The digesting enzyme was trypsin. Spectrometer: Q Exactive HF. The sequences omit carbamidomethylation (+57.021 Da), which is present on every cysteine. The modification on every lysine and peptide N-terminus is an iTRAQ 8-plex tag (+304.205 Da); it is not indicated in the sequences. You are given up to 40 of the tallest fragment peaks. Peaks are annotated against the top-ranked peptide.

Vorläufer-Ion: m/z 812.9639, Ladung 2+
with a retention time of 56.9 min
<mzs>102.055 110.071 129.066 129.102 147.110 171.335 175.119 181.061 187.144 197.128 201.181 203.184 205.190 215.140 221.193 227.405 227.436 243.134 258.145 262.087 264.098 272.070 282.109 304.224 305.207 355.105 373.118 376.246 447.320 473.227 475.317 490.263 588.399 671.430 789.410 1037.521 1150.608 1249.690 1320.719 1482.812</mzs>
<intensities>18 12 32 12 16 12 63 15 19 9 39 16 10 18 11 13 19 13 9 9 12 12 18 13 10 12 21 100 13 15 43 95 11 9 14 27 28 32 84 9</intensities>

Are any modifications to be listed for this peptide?
No modifications to list.

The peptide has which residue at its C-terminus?
It is arginine (R).

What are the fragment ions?
175.119 = y1, 490.263 = y4, 789.410 = y7, 1037.521 = y9, 1150.608 = y10, 1249.690 = y11, 376.246 = b1, 475.317 = b2, 588.399 = b3, 473.227 = y4-NH3, 671.430 = b4-H2O, 447.320 = a2, 187.144 = int LT-CO, 197.128 = int LT-H2O, 215.140 = int LT, 102.055 = imm(E)

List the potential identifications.
AVLTFALDSVER, 99%